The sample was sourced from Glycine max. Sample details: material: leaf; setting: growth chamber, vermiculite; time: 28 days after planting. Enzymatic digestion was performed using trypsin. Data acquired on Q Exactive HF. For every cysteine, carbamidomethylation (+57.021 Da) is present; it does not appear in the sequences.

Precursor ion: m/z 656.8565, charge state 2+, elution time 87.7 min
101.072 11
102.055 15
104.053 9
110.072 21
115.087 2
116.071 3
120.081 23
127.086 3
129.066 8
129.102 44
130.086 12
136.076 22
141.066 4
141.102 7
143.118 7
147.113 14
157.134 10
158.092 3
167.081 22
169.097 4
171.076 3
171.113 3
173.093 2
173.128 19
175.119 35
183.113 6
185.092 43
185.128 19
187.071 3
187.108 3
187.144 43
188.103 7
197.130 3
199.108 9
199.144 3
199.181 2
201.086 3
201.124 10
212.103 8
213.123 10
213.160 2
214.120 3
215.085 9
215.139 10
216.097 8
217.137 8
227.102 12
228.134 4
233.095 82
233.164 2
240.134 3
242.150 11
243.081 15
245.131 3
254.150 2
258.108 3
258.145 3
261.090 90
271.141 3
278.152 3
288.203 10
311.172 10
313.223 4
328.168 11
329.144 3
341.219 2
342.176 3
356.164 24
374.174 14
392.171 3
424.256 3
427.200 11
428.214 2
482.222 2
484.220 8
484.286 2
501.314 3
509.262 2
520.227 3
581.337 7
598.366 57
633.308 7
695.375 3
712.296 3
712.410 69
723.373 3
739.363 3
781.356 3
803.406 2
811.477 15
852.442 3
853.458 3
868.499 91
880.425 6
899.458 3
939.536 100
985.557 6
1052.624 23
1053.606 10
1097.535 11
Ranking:
1. EMIAGVNPNVIR (confidence 0.99)
Mods: none | Theoretical neutral mass: 1311.6969 Da | Mass error: +1.2 ppm | Intensity explained: 61% | Bonds covered: 9 of 11 | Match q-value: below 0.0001
Labelled peaks: 939.536 y9; 868.499 y8; 261.090 b2; 233.095 a2; 712.410 y6; 598.366 y5; 175.119 y1; 356.164 b3-18; 1052.624 y10; 185.128 internal-IA; 811.477 y7; 243.081 b2-18; 102.055 a1; 374.174 b3; 427.200 b4-18; 242.150 internal-IAG; 101.072 internal-AG-28; 157.134 internal-IA-28; 311.172 internal-VNP; 288.203 y2; 104.053 imm M; 212.103 internal-NP; 129.066 internal-AG; 217.137 internal-MI-28; 484.220 b5-18; 581.337 y5-17; 228.134 internal-AGV; 158.092 y1-17; 245.131 internal-MI; 271.141 internal-GVN; 501.314 y4; 214.120 internal-VN; 424.256 internal-PNVI; 342.176 internal-AGVN; 341.219 internal-IAGV; 213.160 internal-VI; 484.286 y4-17